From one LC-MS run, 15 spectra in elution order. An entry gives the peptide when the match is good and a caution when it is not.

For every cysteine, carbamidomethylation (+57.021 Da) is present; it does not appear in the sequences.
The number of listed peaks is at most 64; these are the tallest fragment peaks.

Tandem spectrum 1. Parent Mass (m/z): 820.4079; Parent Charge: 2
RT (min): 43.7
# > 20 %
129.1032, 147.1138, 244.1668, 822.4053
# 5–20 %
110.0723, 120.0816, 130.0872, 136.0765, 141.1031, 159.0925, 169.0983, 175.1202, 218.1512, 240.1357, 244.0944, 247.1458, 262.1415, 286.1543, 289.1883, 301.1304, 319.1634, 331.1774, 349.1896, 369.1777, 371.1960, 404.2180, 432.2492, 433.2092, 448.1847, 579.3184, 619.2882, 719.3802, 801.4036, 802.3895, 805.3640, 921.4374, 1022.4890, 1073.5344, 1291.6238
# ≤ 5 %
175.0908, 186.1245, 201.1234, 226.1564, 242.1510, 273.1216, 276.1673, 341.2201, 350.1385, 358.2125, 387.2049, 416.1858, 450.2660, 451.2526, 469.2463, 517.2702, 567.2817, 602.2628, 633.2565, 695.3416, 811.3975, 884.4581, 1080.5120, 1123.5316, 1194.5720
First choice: KGYPATTPEGAYDAAK
Confidence: 0.99
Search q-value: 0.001; Organism: Candida albicans; Stretches of unproven order: K1-G2, P8-E9, G10-A11
Peak labels: y(1)-18 = 129.1032, y(1) = 147.1138, b(3) = 349.1896, y(9) = 921.4374, internal YPAT = 433.2092, y(13) = 1291.6238, y(2) = 218.1512, Y immonium = 136.0765, y(1)-17 = 130.0872, y(3) = 289.1883, b(2)-17 = 169.0983, b(11) = 1073.5344, b(3)-18 = 331.1774, b(7) = 719.3802, internal PATT = 371.1960, y(10) = 1022.4890, y(4) = 404.2180, b(2) = 186.1245, y(7) = 695.3416, y(12) = 1194.5720, y(2)-17 = 201.1234, y(11) = 1123.5316, internal PEGAYD = 633.2565, y(5) = 567.2817, internal AYD = 350.1385, precursor-18(2+) = 811.3975

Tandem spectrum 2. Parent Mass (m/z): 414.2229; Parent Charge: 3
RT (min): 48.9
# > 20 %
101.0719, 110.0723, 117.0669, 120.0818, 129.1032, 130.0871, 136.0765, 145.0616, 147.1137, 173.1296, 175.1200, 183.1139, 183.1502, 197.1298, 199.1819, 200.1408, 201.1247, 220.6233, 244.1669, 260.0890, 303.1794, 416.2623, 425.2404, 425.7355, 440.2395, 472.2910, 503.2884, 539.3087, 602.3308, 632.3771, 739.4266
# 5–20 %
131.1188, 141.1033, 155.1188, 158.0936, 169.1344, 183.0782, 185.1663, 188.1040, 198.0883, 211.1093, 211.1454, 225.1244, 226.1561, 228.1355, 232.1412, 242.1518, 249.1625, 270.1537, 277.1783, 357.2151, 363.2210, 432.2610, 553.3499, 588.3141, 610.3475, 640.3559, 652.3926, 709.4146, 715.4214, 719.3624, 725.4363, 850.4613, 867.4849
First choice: SGDIQSIVHAGR via the M+1 peak
Confidence: 0.99
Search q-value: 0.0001; Organism: Candida albicans; Stretches of unproven order: S1-G2
Peak labels: y(1) = 175.1200, H immonium = 110.0723, y(4) = 440.2395, y(5) = 539.3087, b(2) = 145.0616, y(7) = 739.4266, b(3) = 260.0890, a(2) = 117.0669, y(3) = 303.1794, Q immonium = 101.0719, y(8)-17(2+) = 425.7355, y(8)-18(2+) = 425.2404, y(4)(2+) = 220.6233, y(2) = 232.1412, y(8) = 867.4849, y(6) = 652.3926, y(1)-17 = 158.0936, y(8)-17 = 850.4613

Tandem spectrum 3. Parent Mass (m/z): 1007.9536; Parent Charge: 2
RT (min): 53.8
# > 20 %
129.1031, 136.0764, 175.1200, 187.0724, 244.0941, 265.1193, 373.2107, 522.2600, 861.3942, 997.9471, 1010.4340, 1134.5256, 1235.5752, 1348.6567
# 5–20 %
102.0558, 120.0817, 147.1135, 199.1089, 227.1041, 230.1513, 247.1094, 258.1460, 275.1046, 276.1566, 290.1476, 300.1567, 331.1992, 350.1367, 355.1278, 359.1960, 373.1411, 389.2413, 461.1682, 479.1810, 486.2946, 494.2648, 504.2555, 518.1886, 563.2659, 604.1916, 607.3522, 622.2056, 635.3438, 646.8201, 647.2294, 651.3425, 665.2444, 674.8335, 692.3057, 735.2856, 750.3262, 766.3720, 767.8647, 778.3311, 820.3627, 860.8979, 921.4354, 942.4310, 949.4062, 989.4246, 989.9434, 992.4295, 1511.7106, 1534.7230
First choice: EYGEGELTKGEQECIDR via the M+2 peak
Confidence: 0.99
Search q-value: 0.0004; Organism: Candida albicans; Stretches of unproven order: G5-E6, K9-G10, C14-I15
Peak labels: y(1) = 175.1200, y(10) = 1235.5752, y(9) = 1134.5256, precursor-18(2+) = 997.9471, internal GE = 187.0724, y(15)(2+) iso1 = 861.3942, a(2) = 265.1193, y(11) = 1348.6567, internal GEG = 244.0941, Y immonium = 136.0764, y(15)(2+) = 860.8979, y(13)(2+) = 767.8647, b(2)-18 = 275.1046, y(6) = 820.3627, y(4) = 563.2659, y(13) = 1534.7230, a(1) = 102.0558, b(3) = 350.1367, b(4)-18 = 461.1682, b(6)-18 = 647.2294, y(2) = 290.1476, y(7) = 949.4062, b(5)-18 = 518.1886, internal TK = 230.1513, y(16)(2+) = 942.4310, y(5) = 692.3057, internal GEL = 300.1567, y(11)(2+) = 674.8335, b(6) = 665.2444, b(4) = 479.1810, b(7) = 778.3311

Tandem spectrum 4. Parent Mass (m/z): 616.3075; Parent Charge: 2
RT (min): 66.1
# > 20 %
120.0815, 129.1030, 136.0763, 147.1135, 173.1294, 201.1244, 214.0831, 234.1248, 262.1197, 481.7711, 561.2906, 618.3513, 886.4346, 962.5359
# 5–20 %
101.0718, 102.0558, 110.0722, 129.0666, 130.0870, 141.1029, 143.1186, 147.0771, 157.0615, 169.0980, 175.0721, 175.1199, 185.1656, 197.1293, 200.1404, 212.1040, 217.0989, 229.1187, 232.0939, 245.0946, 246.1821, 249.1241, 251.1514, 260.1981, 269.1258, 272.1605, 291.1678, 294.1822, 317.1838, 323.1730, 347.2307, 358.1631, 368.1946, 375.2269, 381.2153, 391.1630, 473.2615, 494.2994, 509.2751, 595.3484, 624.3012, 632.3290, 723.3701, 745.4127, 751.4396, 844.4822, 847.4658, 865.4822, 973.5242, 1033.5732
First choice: SSGIYVDGASFK via the M+1 peak
Confidence: 0.99
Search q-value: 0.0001; Organism: Candida albicans; Stretches of unproven order: G8-A9
Peak labels: y(1)-18 = 129.1030, y(1) = 147.1135, Y immonium = 136.0763, b(3)-18 = 214.0831, F immonium = 120.0815, y(8) = 886.4346, b(3) = 232.0939, y(6) = 624.3012, y(1)-17 = 130.0870, y(7) = 723.3701, y(5) = 509.2751, y(3) = 381.2153, b(2)-18 = 157.0615, a(2) = 147.0771, y(2) = 294.1822, b(2) = 175.0721

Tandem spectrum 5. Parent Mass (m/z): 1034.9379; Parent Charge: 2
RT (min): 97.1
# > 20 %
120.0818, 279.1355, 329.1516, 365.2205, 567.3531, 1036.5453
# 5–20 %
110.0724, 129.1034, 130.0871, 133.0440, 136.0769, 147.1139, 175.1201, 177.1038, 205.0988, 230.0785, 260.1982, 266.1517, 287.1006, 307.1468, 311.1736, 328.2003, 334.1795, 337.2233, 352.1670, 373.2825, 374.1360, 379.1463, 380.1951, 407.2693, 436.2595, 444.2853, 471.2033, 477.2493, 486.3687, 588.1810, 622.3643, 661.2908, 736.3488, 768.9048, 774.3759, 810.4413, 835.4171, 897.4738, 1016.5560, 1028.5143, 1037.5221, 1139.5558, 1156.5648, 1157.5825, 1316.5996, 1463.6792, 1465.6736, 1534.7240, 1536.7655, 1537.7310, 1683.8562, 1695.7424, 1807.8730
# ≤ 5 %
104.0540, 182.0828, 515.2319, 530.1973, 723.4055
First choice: NDGSCAFCQMSSTNTFLK via the M+1 peak
Confidence: 0.99
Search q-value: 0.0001; Organism: Candida albicans; Stretches of unproven order: N1-D2, N14-T15
Peak labels: F immonium = 120.0818, y(11) = 1316.5996, y(8) = 897.4738, b(2) = 230.0785, y(12) = 1463.6792, y(1) = 147.1139, y(1)-18 = 129.1034, y(9) = 1028.5143, y(2) = 260.1982, y(7) = 810.4413, C(cam) immonium = 133.0440, y(13) = 1534.7240, y(10) = 1156.5648, y(3) = 407.2693, b(3) = 287.1006, y(1)-17 = 130.0871, b(6)-17 = 588.1810, b(4) = 374.1360, y(5) = 622.3643, y(10)-17 = 1139.5558, internal CAF = 379.1463, M immonium = 104.0540, y(6) = 723.4055

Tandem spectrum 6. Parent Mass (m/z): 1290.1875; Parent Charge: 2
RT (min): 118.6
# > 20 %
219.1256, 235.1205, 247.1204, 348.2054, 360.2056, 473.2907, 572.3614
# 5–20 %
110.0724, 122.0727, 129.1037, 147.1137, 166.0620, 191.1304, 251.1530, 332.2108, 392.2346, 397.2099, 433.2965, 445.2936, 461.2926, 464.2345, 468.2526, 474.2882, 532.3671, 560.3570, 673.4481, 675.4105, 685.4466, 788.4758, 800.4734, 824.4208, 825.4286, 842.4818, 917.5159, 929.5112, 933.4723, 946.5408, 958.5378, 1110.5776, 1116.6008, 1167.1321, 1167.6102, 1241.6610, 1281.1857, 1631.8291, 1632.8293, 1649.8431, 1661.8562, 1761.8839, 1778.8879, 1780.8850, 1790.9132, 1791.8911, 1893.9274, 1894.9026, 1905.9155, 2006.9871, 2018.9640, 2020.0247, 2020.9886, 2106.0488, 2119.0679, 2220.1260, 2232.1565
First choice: DLAGKIESFSQKEADDQALIAISK via the M+2 peak
Confidence: 0.50
Could also be: M(ox)GSGHNGKVAIVPSPTKGSANVLQGR via the M+1 peak (0.15)
Peak labels (best match): y(9) = 958.5378, b(5)-17 = 468.2526, y(1)-18 = 129.1037, y(1) = 147.1137

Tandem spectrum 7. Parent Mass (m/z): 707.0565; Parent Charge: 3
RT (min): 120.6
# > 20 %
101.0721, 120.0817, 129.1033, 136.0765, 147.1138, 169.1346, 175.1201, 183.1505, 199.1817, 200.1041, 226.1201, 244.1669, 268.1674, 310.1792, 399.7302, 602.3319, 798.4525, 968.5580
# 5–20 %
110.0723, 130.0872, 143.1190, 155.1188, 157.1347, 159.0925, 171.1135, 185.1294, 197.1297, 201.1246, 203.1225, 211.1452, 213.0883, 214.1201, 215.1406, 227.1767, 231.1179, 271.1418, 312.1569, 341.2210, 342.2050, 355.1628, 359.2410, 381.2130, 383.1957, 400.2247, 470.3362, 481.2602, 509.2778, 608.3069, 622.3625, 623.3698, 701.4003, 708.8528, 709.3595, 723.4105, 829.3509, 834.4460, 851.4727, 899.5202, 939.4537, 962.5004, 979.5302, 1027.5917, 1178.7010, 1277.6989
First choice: VMTPQPDVAPIGLPVQDALR via the M+2 peak
Confidence: 0.90
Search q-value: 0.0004; Organism: Candida albicans; Stretches of unproven order: V1-M2, T3-A9, P10-I11, G12-L13, Q16-D17, A18-L19
Peak labels: y(7) = 798.4525, Q immonium = 101.0721, y(9) = 968.5580, y(5) = 602.3319, internal VAP = 268.1674, y(1) = 175.1201, y(7)(2+) = 399.7302, y(14)-18(2+) = 723.4105, y(3) = 359.2410, y(6) = 701.4003, y(11) = 1178.7010, b(2) = 231.1179, internal PQPDVA = 608.3069, a(2) = 203.1225, internal PDVA = 383.1957, internal PDV = 312.1569

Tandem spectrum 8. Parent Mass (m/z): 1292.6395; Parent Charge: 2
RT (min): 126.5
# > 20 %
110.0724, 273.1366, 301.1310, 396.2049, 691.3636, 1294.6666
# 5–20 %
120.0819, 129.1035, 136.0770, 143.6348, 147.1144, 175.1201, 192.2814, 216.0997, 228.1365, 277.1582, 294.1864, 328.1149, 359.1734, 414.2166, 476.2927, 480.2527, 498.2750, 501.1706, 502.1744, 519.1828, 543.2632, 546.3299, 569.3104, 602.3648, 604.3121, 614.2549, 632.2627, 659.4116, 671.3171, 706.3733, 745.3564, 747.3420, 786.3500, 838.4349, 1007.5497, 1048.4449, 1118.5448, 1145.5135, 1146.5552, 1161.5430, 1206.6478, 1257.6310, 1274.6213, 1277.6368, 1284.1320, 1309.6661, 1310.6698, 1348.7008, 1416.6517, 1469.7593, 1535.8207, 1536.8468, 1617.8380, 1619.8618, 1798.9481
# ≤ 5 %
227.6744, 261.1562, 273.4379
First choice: HYLEQDFDLISSQSTLHAGFFK via the M+1 peak
Confidence: 0.99
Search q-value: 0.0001; Organism: Candida albicans; Stretches of unproven order: H1-Y2, F7-D8, S11-Q13, S14-L16, G19-F20
Peak labels: b(2) = 301.1310, H immonium = 110.0724, a(2) = 273.1366, b(3)-18 = 396.2049, y(5) = 569.3104, b(10) = 1274.6213, y(12) iso1 = 1310.6698, y(12) = 1309.6661, F immonium = 120.0819, b(9) = 1161.5430, Y immonium = 136.0770, b(4) = 543.2632, b(8) = 1048.4449, y(4) = 498.2750, b(3) = 414.2166, y(1)-18 = 129.1035, y(6) = 706.3733, b(6) = 786.3500, y(1) = 147.1144, y(14) = 1535.8207, internal SQ = 216.0997, b(5) = 671.3171, y(9) = 1007.5497, y(2) = 294.1864, y(2)-17 = 277.1582

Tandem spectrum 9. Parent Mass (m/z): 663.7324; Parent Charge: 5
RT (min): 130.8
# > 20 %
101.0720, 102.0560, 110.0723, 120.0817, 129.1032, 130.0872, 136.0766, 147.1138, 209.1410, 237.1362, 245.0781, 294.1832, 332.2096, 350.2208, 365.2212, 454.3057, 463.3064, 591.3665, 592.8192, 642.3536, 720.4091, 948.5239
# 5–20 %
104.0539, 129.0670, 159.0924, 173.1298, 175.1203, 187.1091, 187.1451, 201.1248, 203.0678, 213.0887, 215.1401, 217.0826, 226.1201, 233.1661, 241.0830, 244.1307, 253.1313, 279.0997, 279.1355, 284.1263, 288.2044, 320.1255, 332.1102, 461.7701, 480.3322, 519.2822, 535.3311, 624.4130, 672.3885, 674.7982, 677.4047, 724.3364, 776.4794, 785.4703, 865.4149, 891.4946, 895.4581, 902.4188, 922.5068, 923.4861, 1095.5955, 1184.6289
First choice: HVILQESDEVDKMYDEVVFDHLHAVAFK via the M+1 peak
Confidence: 0.99
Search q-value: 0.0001; Organism: Candida albicans; Stretches of unproven order: H1-V2, S7-M13, Y14-V17, A24-V25
Peak labels: F immonium = 120.0817, H immonium = 110.0723, Y immonium = 136.0766, b(3) = 350.2208, E immonium = 102.0560, y(1)-18 = 129.1032, b(4) = 463.3064, b(2) = 237.1362, y(1) = 147.1138, a(2) = 209.1410, Q immonium = 101.0720, b(5) = 591.3665, y(11)(2+) = 642.3536, y(10)(2+) = 592.8192, b(3)-18 = 332.2096, internal VILQ = 454.3057, b(6) = 720.4091, y(2) = 294.1832, y(1)-17 = 130.0872, y(3) = 365.2212, internal DE = 245.0781, y(6) = 672.3885, internal DK = 244.1307, y(8)(2+) = 461.7701, internal YD = 279.0997, y(10) = 1184.6289, internal SD = 203.0678, y(15)(2+) = 895.4581, y(9)(2+) = 519.2822, internal ES = 217.0826, internal ESD = 332.1102, y(7) = 785.4703, y(5) = 535.3311, M immonium = 104.0539, y(22)(3+) = 865.4149

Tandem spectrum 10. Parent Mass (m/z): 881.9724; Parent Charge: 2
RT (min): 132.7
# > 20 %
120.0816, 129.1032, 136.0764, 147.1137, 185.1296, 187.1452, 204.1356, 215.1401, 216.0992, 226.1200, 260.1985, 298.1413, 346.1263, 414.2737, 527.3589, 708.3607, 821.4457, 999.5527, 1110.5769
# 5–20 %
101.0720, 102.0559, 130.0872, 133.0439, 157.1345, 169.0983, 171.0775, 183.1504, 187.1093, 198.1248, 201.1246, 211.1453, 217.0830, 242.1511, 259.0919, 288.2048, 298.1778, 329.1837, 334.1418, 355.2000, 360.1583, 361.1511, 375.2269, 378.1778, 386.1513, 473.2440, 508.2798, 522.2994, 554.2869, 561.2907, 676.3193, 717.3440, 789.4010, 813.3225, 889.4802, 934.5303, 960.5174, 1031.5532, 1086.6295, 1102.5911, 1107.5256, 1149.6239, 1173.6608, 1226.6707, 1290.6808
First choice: LASTYVQPILDDIEGK via the M+1 peak
Confidence: 0.99
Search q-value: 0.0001; Organism: Candida albicans; Stretches of unproven order: L1-A2, S3-Y5, V6-I9, D12-E14
Peak labels: y(2) = 204.1356, Y immonium = 136.0764, y(1) = 147.1137, y(1)-18 = 129.1032, y(10)-17 = 1110.5769, b(2) = 185.1296, internal PILDD = 554.2869, E immonium = 102.0559, y(1)-17 = 130.0872, y(7) = 789.4010, y(2)-17 = 187.1093, a(2) = 157.1345, y(6) = 676.3193, Q immonium = 101.0720, y(11) = 1226.6707, y(5) = 561.2907, b(10) = 1086.6295, b(4)-18 = 355.2000

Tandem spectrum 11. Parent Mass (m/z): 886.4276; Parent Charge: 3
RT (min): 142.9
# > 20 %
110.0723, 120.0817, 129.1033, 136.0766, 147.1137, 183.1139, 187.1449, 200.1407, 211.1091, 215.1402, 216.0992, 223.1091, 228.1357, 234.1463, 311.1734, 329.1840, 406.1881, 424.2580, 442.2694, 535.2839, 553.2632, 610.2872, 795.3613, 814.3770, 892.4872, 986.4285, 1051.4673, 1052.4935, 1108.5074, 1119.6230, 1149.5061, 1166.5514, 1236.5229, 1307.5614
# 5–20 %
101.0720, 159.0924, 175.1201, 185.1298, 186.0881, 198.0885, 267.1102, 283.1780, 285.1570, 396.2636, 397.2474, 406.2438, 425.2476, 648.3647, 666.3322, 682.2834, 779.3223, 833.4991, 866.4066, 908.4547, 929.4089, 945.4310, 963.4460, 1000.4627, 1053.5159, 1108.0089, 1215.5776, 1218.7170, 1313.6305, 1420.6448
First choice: LNTLIGQTEHELASYGDGFGFGDSK via the M+1 peak
Confidence: 0.99
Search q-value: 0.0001; Organism: Candida albicans; Stretches of unproven order: L1-N2, G6-E11, S14-Y15, G18-F19, F21-D23
Peak labels: b(2) = 228.1357, F immonium = 120.0817, b(3) = 329.1840, b(3)-18 = 311.1734, y(2) = 234.1463, Y immonium = 136.0766, y(6) = 610.2872, y(10) = 986.4285, y(8) = 814.3770, a(2) = 200.1407, y(1)-18 = 129.1033, y(20)(2+) = 1051.4673, y(21)(2+) iso1 = 1108.5074, y(12) = 1236.5229, H immonium = 110.0723, b(4)-18 = 424.2580, b(2)-17 = 211.1091, y(5) = 553.2632, internal NT = 216.0992, y(13) = 1307.5614, y(1) = 147.1137, internal TL-28 = 187.1449, b(4) = 442.2694, internal TL = 215.1402, y(21)(2+) = 1108.0089, y(9) = 929.4089, internal NT-18 = 198.0885, y(14) = 1420.6448, internal LA = 185.1298, Q immonium = 101.0720, internal GQ = 186.0881, internal EH = 267.1102

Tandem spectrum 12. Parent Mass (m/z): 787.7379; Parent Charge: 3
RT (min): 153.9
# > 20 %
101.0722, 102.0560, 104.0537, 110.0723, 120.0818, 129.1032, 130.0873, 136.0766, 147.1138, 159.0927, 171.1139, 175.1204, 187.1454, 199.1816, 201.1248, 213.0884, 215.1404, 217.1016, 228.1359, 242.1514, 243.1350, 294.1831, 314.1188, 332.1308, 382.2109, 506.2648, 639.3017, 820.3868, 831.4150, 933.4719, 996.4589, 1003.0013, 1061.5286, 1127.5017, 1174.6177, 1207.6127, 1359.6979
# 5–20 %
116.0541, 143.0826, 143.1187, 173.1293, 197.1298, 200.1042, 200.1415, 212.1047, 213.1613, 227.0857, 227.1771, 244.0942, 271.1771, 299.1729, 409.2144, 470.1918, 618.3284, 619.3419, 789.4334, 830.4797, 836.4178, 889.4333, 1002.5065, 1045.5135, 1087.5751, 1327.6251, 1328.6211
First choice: ILGTPNEEIWPDVNYLPDFK via the M+1 peak
Confidence: 0.90
Stretches of unproven order: G3-W10, P11-L16
Peak labels: W immonium = 159.0927, F immonium = 120.0818, Y immonium = 136.0766, y(1)-18 = 129.1032, y(1) = 147.1138, y(2) = 294.1831, y(4) = 506.2648, E immonium = 102.0560, y(1)-17 = 130.0873, a(2) = 199.1816, y(10) = 1207.6127, y(3) = 409.2144, internal PNEE = 470.1918, b(2) = 227.1771, b(8)-18 = 836.4178

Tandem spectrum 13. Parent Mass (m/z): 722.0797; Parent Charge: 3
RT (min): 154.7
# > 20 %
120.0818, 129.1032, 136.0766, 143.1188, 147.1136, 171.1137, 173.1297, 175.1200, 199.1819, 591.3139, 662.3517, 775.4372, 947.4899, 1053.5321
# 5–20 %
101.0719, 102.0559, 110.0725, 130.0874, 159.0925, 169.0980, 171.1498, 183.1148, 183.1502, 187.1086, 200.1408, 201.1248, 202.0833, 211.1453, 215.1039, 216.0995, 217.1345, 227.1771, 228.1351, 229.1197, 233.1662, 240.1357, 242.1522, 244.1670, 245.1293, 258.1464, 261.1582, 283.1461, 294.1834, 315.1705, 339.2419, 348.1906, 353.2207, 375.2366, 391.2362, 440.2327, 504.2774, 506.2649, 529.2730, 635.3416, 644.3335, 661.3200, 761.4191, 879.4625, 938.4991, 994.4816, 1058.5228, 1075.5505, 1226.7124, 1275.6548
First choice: IIKPLPSTFLDYLASESIR via the M+1 peak
Confidence: 0.99
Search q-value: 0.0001; Organism: Candida albicans; Stretches of unproven order: K3-L10, S17-I18
Peak labels: F immonium = 120.0818, y(6) = 662.3517, Y immonium = 136.0766, y(5) = 591.3139, y(7) = 775.4372, y(9) = 1053.5321, y(1) = 175.1200, a(2) = 199.1819, y(8) = 938.4991, b(2) = 227.1771, y(3) = 375.2366, E immonium = 102.0559, internal PSTFLD = 661.3200, y(4) = 504.2774, internal IKP = 339.2419

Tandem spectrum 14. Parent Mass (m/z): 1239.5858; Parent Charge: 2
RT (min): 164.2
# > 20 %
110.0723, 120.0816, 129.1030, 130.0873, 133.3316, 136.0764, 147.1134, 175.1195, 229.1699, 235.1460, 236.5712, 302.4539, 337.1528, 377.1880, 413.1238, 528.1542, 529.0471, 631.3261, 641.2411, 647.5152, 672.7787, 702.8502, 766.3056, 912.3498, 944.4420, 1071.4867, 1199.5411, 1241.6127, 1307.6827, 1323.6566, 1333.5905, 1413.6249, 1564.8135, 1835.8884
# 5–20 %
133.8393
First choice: DCHDIAEALQYSIESLPMVER via the M+2 peak
Confidence: 0.90
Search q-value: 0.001; Organism: Candida albicans; Stretches of unproven order: D1-H3, A6-A8, L9-Q10, Y11-L16, P17-E20
Peak labels: Y immonium = 136.0764, b(4) = 528.1542, y(11) = 1323.6566, y(1) = 175.1195, y(5) = 631.3261, H immonium = 110.0723, b(8) = 912.3498, y(13) = 1564.8135, y(16) = 1835.8884, b(5) = 641.2411, b(3) = 413.1238

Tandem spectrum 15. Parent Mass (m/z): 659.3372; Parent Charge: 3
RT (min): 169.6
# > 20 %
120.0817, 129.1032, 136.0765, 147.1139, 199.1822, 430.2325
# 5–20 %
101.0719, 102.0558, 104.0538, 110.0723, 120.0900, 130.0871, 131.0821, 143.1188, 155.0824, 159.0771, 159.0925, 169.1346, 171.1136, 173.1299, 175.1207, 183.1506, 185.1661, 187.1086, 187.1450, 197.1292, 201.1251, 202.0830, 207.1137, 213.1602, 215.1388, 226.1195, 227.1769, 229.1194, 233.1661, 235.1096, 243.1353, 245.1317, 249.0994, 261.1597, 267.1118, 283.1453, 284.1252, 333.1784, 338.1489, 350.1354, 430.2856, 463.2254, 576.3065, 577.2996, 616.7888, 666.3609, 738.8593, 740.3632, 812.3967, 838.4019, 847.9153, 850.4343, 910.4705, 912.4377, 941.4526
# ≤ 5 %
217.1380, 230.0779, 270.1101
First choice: IISFDLFNDGLYFPGEK via the M+1 peak
Confidence: 0.98
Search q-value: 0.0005; Organism: Candida albicans; Stretches of unproven order: S3-D5, L6-D9, G10-L11, G15-E16
Peak labels: F immonium = 120.0817, y(4) = 430.2325, Y immonium = 136.0765, y(1)-18 = 129.1032, y(1) = 147.1139, a(2) = 199.1822, y(5) = 577.2996, internal IS = 201.1251, y(6) = 740.3632, E immonium = 102.0558, internal SFD = 350.1354, y(1)-17 = 130.0871, internal PGE = 284.1252, internal GL-28 = 143.1188, internal DL = 229.1194, internal SF-28 = 207.1137, b(2) = 227.1769, internal GL = 171.1136, internal SF = 235.1096, internal IS-28 = 173.1299, internal PG = 155.0824, y(3) = 333.1784, y(8) = 910.4705, internal LF = 261.1597, internal ND-28 = 202.0830, b(5) = 576.3065, internal LF-28 = 233.1661, internal FP = 245.1317, internal ND = 230.0779

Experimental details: Sample organism: Candida albicans. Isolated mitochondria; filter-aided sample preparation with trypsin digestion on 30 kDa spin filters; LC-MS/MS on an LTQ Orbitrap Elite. Conditions of this sample: material: isolated mitochondria; extract: FASP trypsin digest. Proteolytic enzyme: trypsin. MS/MS on LTQ Orbitrap Elite, fragmentation by HCD.